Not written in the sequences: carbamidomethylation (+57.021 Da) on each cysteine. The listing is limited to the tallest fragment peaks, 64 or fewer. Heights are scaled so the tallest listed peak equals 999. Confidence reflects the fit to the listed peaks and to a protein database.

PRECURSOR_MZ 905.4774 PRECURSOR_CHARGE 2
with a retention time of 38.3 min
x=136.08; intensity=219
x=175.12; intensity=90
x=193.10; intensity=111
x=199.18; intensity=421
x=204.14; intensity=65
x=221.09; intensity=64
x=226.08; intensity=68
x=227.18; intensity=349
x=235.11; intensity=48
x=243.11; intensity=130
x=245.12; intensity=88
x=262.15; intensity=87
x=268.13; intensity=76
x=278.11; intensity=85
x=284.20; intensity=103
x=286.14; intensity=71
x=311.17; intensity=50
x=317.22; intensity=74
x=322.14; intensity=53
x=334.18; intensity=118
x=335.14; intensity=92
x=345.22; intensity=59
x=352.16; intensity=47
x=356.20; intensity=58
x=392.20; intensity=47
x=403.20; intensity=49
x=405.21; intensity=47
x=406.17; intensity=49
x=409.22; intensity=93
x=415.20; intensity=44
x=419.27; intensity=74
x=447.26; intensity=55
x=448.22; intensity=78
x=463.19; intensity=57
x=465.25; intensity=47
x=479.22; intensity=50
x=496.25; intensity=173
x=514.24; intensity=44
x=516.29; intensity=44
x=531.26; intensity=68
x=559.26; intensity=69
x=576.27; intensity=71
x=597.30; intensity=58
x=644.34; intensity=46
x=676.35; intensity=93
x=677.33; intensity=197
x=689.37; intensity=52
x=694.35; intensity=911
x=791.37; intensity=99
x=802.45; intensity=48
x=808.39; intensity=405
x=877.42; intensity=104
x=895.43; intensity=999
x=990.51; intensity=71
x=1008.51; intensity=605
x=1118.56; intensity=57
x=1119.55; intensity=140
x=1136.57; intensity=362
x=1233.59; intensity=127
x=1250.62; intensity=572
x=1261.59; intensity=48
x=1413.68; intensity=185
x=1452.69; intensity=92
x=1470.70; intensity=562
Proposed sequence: ILLGYNQLSNPTSFSR
How sure: 99%
Other candidates: none in contention
PTMs: none
Calculated monoisotopic mass: 1808.9421 Da
Cleavages seen: 14 of 15
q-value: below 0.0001
Protein's organism: Oryctolagus cuniculus
Measured neutral mass: 1808.940 Da
What each peak is:
imm Y	136.08
y1	175.12
int(GY-CO)	193.10
a2	199.18
int(GY)	221.09
b2	227.18
int(SF)	235.11
int(NQ)	243.11
y2-NH3	245.12
y2	262.15
int(PTS-H2O)	268.13
int(YN)	278.11
int(LLG)	284.20
int(PTS)	286.14
int(SFS)	322.14
int(LGY)	334.18
int(NQL)	356.20
y3-NH3	392.20
y3	409.22
int(LLGY)	447.26
y8 2+	448.22
int(GYNQ)	463.19
y4-NH3	479.22
y4	496.25
y5	597.30
y6-H2O	676.35
y6-NH3	677.33
y6	694.35
y7-NH3	791.37
b7	802.45
y7	808.39
y8-H2O	877.42
y8	895.43
y9-H2O	990.51
y9	1008.51
y10-H2O	1118.56
y10-NH3	1119.55
y10	1136.57
y11-NH3	1233.59
y11	1250.62
y12	1413.68
y13-H2O	1452.69
y13	1470.70

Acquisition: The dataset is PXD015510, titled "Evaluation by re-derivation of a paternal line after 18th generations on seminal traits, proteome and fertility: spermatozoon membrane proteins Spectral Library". Sample organism: Oryctolagus cuniculus cuniculus. Experimental condition: strain: paternal line R; material: spermatozoa. The protease here was trypsin. Note that the instrument was TripleTOF 5600.